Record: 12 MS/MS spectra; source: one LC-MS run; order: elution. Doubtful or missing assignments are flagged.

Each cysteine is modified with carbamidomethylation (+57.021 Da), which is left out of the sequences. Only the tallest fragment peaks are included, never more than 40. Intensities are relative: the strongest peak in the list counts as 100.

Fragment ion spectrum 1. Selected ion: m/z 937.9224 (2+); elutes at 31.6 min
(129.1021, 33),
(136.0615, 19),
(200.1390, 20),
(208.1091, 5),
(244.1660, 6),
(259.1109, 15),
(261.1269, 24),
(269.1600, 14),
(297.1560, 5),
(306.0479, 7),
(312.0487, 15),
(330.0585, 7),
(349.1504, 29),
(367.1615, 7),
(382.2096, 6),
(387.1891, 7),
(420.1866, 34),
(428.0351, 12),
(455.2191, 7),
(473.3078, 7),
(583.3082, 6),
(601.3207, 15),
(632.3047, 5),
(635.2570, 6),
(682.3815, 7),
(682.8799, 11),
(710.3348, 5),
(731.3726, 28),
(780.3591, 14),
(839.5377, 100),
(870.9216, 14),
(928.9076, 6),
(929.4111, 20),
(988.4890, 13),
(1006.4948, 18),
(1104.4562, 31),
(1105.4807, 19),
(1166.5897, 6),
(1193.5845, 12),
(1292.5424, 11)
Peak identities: 244.1660: y2 +PK | 635.2570: y5 +HSS(ph) | 1104.4562: y10 | 1292.5424: y12 +ST | 297.1560: b3 +QPA | 455.2191: b5 +SA | 129.1021: y1-H2O | 1006.4948: y10-H3PO4 | 208.1091: b2-H2O | 367.1615: b4-NH3 | 269.1600: a3 | 928.9076: p-H2O++ | 929.4111: p-NH3++ | 387.1891: int TPST
Assignment: QPASAQSTPSTSPHSS(ph)PK [0.45]; alternatively QPASAQSTPSTSPHS(ph)SPK [0.20]; alternatively QPASAQSTPSTS(ph)PHSSPK [0.15]
The site of the modification is ambiguous.
From protein: Putative monooxygenase p33MONOX (KIAA1191, A0A1D5QAK4)
Position in protein: 168-185
Species: Macaca mulatta
Precursor neutral mass: 1873.830 Da

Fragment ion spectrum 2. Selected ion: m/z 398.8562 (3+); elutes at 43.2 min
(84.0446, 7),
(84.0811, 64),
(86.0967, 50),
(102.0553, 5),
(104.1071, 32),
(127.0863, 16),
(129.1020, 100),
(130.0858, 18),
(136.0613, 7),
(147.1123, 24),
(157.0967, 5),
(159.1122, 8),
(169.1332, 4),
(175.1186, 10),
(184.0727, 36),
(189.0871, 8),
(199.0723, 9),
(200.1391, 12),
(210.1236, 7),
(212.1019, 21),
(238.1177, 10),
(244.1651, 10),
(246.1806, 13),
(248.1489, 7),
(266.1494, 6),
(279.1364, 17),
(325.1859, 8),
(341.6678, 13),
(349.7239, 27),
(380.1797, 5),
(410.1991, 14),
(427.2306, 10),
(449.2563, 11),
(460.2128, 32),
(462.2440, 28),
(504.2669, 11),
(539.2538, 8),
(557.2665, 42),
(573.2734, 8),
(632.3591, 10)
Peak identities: 175.1186: y1 +R | 157.0967: b3++ +SKP | 427.2306: b4 +N | 460.2128: y4-H3PO4 | 557.2665: y5-H3PO4 | 279.1364: y5-H3PO4++ | 410.1991: b4-NH3 | 325.1859: int PNL | 84.0446: imm(E-H2O) | 84.0811: imm(K-NH3) | 86.0967: imm(L/I) | 102.0553: imm(E)
Assignment: SKPNLPSES(ph)R [0.50]; alternatively SKPNLPS(ph)ESR [0.45]
The site of the modification is ambiguous.
Precursor neutral mass: 1193.547 Da

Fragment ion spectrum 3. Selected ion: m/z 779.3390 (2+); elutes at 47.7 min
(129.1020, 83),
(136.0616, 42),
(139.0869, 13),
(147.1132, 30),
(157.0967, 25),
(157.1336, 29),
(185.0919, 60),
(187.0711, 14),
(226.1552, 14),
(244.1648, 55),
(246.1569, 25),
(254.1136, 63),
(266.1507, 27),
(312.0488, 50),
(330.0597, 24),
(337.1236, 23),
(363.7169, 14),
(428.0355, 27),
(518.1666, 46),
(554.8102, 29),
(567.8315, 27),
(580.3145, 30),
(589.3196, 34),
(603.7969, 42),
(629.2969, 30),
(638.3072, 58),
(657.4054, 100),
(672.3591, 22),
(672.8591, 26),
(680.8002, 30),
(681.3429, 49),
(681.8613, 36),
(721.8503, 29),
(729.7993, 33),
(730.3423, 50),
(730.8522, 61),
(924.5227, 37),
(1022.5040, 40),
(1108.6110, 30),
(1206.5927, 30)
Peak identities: 147.1132: y1 +K | 657.4054: y6 | 1022.5040: y9 +PTS(ph) | 1206.5927: y11 +PS | 603.7969: y11++ | 185.0919: b2 +SP | 129.1020: y1-H2O | 363.7169: y7-H3PO4++ | 924.5227: y9-H3PO4 | 1108.6110: y11-H3PO4 | 554.8102: y11-H3PO4++ | 638.3072: y12-H3PO4++ | 254.1136: b3-H3PO4 | 518.1666: b5-H2O | 157.0967: a2
Assignment: SPS(ph)PSPTS(ph)PGSLRK [0.90]
Theoretical neutral mass: 1556.6637 Da
Precursor neutral mass: 1556.663 Da

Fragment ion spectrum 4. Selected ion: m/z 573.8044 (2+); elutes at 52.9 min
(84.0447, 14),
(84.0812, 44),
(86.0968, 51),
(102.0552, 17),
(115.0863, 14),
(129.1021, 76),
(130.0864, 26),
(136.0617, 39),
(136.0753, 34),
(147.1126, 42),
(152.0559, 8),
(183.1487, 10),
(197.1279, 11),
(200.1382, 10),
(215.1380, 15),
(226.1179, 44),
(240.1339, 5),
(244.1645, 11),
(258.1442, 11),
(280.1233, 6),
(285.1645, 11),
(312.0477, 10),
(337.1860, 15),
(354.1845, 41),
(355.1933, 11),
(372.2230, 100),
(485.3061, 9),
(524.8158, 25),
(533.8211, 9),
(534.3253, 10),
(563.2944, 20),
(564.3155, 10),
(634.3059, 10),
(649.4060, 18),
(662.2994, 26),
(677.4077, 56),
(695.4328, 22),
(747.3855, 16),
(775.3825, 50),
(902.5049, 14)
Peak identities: 147.1126: y1 +K | 372.2230: y3 +PQ | 485.3061: y4 +L | 285.1645: b2 +RQ | 662.2994: b5 +S(ph)PL | 775.3825: b6 +L | 129.1021: y1-H2O | 130.0864: y1-NH3 | 258.1442: y2-NH3 | 355.1933: y3-NH3 | 354.1845: b3-H3PO4 | 677.4077: b6-H3PO4 | 634.3059: a5 | 747.3855: a6 | 524.8158: p-H3PO4++ | 226.1179: int PQ | 84.0447: imm(Q-NH3) | 84.0812: imm(K-NH3) | 86.0968: imm(L/I)
Assignment: RQS(ph)PLLPQK [0.99]
Theoretical neutral mass: 1145.5958 Da
Precursor neutral mass: 1145.594 Da

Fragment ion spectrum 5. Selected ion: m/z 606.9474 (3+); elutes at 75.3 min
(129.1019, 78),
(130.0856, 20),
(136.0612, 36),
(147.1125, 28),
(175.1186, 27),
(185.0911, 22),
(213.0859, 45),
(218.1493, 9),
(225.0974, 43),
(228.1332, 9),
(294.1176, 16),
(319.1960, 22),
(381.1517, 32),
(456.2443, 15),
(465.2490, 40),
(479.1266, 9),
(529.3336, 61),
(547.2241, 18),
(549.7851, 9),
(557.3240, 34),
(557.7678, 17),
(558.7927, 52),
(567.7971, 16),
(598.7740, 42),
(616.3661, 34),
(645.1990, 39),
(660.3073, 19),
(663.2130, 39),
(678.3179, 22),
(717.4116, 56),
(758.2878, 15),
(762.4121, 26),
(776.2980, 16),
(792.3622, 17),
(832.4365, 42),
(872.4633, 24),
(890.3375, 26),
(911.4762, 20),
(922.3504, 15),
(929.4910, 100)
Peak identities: 147.1125: y1 +K | 218.1493: y2 +A | 319.1960: y3 +T | 529.3336: y5 +PI | 616.3661: y6 +S | 717.4116: y7 +T | 832.4365: y8 +D | 929.4910: y9 +P | 465.2490: y9++ | 225.0974: b2 +SH | 479.1266: b4 +S(ph)S | 663.2130: b6 +PS | 776.2980: b7 +L | 890.3375: b8 +N | 129.1019: y1-H2O | 130.0856: y1-NH3 | 911.4762: y9-H2O | 456.2443: y9-H2O++ | 294.1176: b3-H3PO4 | 381.1517: b4-H3PO4 | 645.1990: b6-H2O | 678.3179: b7-H3PO4 | 758.2878: b7-H2O | 792.3622: b8-H3PO4 | 185.0911: int SP | 213.0859: int PD | 228.1332: int LN
Assignment: SHS(ph)SPSLNPDTSPITAK [0.50]; alternatively SHSS(ph)PSLNPDTSPITAK [0.45]
The site of the modification is ambiguous.
Precursor neutral mass: 1817.820 Da

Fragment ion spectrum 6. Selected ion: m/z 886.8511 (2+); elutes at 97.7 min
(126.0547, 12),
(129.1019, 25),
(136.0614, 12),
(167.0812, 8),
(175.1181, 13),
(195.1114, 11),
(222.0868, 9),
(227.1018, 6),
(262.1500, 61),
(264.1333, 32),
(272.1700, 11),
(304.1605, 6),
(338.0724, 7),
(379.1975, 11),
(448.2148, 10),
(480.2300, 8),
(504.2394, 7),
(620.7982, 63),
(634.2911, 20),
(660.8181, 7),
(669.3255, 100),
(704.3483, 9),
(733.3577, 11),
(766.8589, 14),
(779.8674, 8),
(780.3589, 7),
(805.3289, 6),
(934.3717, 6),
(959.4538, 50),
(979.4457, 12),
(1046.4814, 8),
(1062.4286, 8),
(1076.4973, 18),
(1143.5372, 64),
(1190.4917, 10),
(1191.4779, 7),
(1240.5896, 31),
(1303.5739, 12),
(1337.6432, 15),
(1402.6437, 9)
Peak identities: 175.1181: y1 +R | 262.1500: y2 +S | 448.2148: y4 +AD | 634.2911: y5 +W | 733.3577: y6 +V | 959.4538: y8 +PE | 480.2300: y8++ | 1046.4814: y9 +S | 1143.5372: y10 +P | 1240.5896: y11 +P | 620.7982: y11++ | 1337.6432: y12 +P | 669.3255: y12++ | 660.8181: y12-NH3++ | 338.0724: b3-H3PO4 | 195.1114: int PP | 227.1018: int PE | 379.1975: int PPPS
Assignment: S(ph)TS(ph)PPPSPEVWADSR [0.70]; alternatively ST(ph)S(ph)PPPSPEVWADSR [0.15]; alternatively S(ph)T(ph)SPPPSPEVWADSR [0.10]
The site of the modification is ambiguous.
Precursor neutral mass: 1771.688 Da

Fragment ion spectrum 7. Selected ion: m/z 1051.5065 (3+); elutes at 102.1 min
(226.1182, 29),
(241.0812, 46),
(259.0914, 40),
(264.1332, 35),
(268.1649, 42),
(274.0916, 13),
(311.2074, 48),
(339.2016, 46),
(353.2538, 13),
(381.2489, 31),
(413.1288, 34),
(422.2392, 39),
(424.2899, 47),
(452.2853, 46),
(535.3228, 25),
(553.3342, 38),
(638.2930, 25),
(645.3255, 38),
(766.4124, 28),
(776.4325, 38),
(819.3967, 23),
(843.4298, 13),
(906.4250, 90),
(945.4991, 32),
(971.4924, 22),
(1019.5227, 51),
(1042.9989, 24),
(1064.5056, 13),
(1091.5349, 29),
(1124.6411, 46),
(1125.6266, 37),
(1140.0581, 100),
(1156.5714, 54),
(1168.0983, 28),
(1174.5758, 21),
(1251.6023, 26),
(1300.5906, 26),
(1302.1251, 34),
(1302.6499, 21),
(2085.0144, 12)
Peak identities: 645.3255: y6 | 819.3967: y8 +SS | 906.4250: y9 +S | 1019.5227: y10 +I | 1156.5714: y11 +H | 2085.0144: y19 | 1042.9989: y19++ | 1091.5349: y20++ +P | 1140.0581: y21++ +P | 1300.5906: y24++ +PGS(ph) | 226.1182: b3 +APG | 339.2016: b4 +L | 452.2853: b5 +I | 553.3342: b6 +T | 1174.5758: y22-H3PO4++ | 1251.6023: y24-H3PO4++ | 1302.1251: y25-H3PO4++ | 535.3228: b6-H2O | 776.4325: b9-H3PO4 | 311.2074: a4 | 424.2899: a5 | 268.1649: int PGL | 381.2489: int PGLI
Assignment: APGLITPGS(ph)PPPAQQNQYVHISSSPQSTGR [0.90]
Theoretical neutral mass: 3151.5088 Da
Precursor neutral mass: 3151.498 Da

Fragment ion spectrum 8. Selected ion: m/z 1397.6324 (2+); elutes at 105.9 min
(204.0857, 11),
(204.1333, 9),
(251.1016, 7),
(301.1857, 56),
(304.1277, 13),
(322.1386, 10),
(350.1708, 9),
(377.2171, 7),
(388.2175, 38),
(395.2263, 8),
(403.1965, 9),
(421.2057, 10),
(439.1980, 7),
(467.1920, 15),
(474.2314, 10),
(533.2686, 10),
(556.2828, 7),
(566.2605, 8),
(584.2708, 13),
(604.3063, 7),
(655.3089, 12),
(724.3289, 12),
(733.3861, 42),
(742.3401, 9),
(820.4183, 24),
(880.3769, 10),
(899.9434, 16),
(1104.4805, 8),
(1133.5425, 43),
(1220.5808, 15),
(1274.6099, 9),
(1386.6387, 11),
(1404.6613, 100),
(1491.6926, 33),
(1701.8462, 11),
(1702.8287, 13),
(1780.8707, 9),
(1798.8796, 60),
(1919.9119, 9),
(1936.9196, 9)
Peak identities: 204.1333: y2 +GK | 301.1857: y3 +P | 388.2175: y4 +S | 733.3861: y7 +PTF | 820.4183: y8 +S | 1133.5425: y11 +PSE | 1220.5808: y12 +S | 1404.6613: y14 +PS | 1491.6926: y15 +S | 1798.8796: y18 +PPL | 899.9434: y18++ | 322.1386: b3 +AYS | 584.2708: b5 +YV | 655.3089: b6 +A | 742.3401: b7 +S | 1386.6387: y14-H2O | 1780.8707: y18-H2O | 304.1277: b3-H2O | 467.1920: b4-H2O | 566.2605: b5-H2O | 724.3289: b7-H2O | 251.1016: int YS | 350.1708: int SYV | 395.2263: int PPLS | 421.2057: int SYVA
Assignment: AYSYVASSS(ph)PPLSPSSPSESPTFSPGK [0.80]; alternatively AYSYVASS(ph)SPPLSPSSPSESPTFSPGK [0.15]
The site of the modification is ambiguous.
Precursor neutral mass: 2793.250 Da

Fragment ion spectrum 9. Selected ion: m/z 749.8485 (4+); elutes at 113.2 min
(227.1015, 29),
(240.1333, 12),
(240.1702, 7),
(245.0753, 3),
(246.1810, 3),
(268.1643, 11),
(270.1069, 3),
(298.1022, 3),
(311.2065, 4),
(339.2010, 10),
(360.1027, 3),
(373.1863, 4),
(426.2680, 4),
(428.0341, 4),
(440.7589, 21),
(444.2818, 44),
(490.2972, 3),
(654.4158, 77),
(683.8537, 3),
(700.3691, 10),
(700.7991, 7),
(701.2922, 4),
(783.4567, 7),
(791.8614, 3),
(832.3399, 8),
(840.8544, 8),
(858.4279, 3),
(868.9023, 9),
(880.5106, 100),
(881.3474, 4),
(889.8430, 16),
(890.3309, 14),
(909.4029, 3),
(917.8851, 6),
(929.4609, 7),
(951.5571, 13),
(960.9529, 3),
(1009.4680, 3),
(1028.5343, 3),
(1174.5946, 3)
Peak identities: 246.1810: y2 +VK | 444.2818: y4 +PT | 654.4158: y6 +PL | 783.4567: y7 +E | 880.5106: y8 +P | 440.7589: y8++ | 951.5571: y9 +A | 929.4609: y17++ | 832.3399: b14++ | 889.8430: b15++ +D | 426.2680: y4-H2O | 701.2922: b12-H2O++ | 840.8544: b15-H3PO4++ | 917.8851: b17-H3PO4++ | 227.1015: int PE | 245.0753: int DE | 268.1643: int PGL | 270.1069: int DPG | 339.2010: int PGLA | 360.1027: int DED
Assignment: AELKKGS(ph)SEES(ph)LDEDPGLAPEPLPTVK [0.35]; alternatively AELKKGSS(ph)EES(ph)LDEDPGLAPEPLPTVK [0.30]; alternatively AELKKGS(ph)S(ph)EESLDEDPGLAPEPLPTVK [0.20]
The site of the modification is ambiguous.
Precursor neutral mass: 2995.365 Da

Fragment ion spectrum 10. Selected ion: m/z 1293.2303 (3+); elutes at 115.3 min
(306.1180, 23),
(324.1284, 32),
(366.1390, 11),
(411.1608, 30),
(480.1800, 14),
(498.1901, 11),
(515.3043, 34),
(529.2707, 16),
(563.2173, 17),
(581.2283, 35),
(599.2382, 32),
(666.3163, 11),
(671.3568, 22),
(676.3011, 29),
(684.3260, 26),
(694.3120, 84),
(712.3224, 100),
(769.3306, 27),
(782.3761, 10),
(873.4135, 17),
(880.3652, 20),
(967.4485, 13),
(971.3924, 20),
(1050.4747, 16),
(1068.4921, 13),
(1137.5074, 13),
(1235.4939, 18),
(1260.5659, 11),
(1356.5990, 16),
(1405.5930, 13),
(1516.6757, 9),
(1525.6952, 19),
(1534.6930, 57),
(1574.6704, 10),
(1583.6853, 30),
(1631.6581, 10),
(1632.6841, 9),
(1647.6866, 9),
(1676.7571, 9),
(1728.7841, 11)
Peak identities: 515.3043: y4 | 769.3306: y6 +SS(ph) | 971.3924: y8 +SD | 1631.6581: y14 | 1405.5930: y26++ | 1583.6853: y30++ | 324.1284: b3 +GEH | 411.1608: b4 +S | 498.1901: b5 +S | 599.2382: b6 +T | 712.3224: b7 +L | 967.4485: b10 +PAS | 1068.4921: b11 +T | 1516.6757: b15 | 671.3568: y6-H3PO4 | 873.4135: y8-H3PO4 | 1356.5990: y26-H3PO4++ | 1534.6930: y30-H3PO4++ | 1574.6704: y30-H2O++ | 1728.7841: y34-H3PO4++ | 306.1180: b3-H2O | 480.1800: b5-H2O | 581.2283: b6-H2O | 694.3120: b7-H2O | 1050.4747: b11-H2O | 684.3260: a7 | 1260.5659: p-H3PO4+++
Assignment: GEHSSTLPASTPSYTSGTSPTSLSSLEEDSDSS(ph)PSRR [0.75]; alternatively GEHSSTLPASTPSYTSGTSPTSLSSLEEDSDS(ph)SPSRR [0.10]
The site of the modification is ambiguous.
Precursor neutral mass: 3876.669 Da

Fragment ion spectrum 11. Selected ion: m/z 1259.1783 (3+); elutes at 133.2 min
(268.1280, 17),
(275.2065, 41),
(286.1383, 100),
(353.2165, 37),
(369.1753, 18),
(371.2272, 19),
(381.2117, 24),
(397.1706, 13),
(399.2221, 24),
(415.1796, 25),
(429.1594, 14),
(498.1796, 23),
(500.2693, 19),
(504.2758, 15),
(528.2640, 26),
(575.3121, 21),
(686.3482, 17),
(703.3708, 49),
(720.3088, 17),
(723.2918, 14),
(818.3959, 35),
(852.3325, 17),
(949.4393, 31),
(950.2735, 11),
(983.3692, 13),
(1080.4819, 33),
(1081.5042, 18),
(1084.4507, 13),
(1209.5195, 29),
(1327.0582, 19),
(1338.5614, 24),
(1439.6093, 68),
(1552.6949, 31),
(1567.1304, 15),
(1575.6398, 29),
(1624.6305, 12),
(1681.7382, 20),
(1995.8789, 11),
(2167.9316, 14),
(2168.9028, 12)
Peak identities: 275.2065: y2 +KK | 504.2758: y4 +ND | 575.3121: y5 +A | 703.3708: y6 +Q | 818.3959: y7 +D | 949.4393: y8 +M | 1080.4819: y9 +M | 1209.5195: y10 +E | 1338.5614: y11 +E | 1439.6093: y12 +T | 720.3088: y12++ | 1552.6949: y13 +I | 1681.7382: y14 +E | 1084.4507: y19++ | 1327.0582: y23++ | 1624.6305: y28++ | 286.1383: b3 +EGV | 399.2221: b4 +I | 528.2640: b5 +E | 686.3482: y6-NH3 | 1575.6398: y28-H3PO4++ | 268.1280: b3-H2O | 381.2117: b4-H2O | 371.2272: a4 | 500.2693: a5 | 429.1594: int PDTD
Assignment: EGVIEPDTDS(ph)PQEMGDENAEITEEMMDQANDKK [0.85]; alternatively EGVIEPDT(ph)DSPQEMGDENAEITEEMMDQANDKK [0.10]
The site of the modification is ambiguous.
Theoretical neutral mass: 3774.5108 Da
Precursor neutral mass: 3774.513 Da

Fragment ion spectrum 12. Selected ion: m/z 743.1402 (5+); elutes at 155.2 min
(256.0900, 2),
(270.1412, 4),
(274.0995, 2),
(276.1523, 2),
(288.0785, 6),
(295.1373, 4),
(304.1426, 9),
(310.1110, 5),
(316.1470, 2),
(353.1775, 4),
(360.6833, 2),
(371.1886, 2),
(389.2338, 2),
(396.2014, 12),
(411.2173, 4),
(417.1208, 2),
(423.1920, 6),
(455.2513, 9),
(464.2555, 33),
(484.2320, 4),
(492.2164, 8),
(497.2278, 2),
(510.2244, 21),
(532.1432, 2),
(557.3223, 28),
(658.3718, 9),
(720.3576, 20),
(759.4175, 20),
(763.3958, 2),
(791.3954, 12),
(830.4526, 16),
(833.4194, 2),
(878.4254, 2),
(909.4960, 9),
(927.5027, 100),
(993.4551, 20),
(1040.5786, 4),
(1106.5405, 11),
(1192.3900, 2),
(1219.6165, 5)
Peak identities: 276.1523: y2 +EK | 389.2338: y3 +L | 557.3223: y5 +PA | 658.3718: y6 +T | 759.4175: y7 +T | 830.4526: y8 +A | 927.5027: y9 +P | 464.2555: y9++ | 1040.5786: y10 +L | 310.1110: b3 +GHD | 423.1920: b4 +L | 510.2244: b5 +S | 304.1426: b6++ +P | 720.3576: b7 +L | 360.6833: b7++ | 791.3954: b8 +A | 396.2014: b8++ | 878.4254: b9 +S | 993.4551: b10 +D | 497.2278: b10++ | 1106.5405: b11 +I | 1219.6165: b12 +L | 909.4960: y9-H2O | 455.2513: y9-H2O++ | 492.2164: b5-H2O | 295.1373: b6-H2O++ | 763.3958: a8 | 256.0900: int ASD-H2O | 270.1412: int PAT | 274.0995: int ASD | 288.0785: int GDD | 316.1470: int DLS | 371.1886: int PATT | 411.2173: int PALE | 417.1208: int DEGD | 484.2320: int PLASD
Assignment: GHDLSPLASDILTNTS(ph)GSMDEGDDYLPATTPALEK [0.30]; alternatively GHDLSPLASDILTNTSGS(ph)MDEGDDYLPATTPALEK [0.30]; alternatively GHDLSPLASDILTNT(ph)SGSMDEGDDYLPATTPALEK [0.15]; alternatively GHDLSPLASDILT(ph)NTSGSMDEGDDYLPATTPALEK [0.10]
The site of the modification is ambiguous.
Precursor neutral mass: 3710.665 Da

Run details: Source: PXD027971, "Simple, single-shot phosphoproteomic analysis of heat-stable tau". Species listed for the study: Macaca mulatta and Rattus norvegicus. Conditions of this sample: material: dorsolateral prefrontal cortex; time: 15.5 years of age; age group: young; extract: heat-stable fraction, TiO2 phosphopeptide enrichment. Digested with trypsin. Instrument | Q Exactive.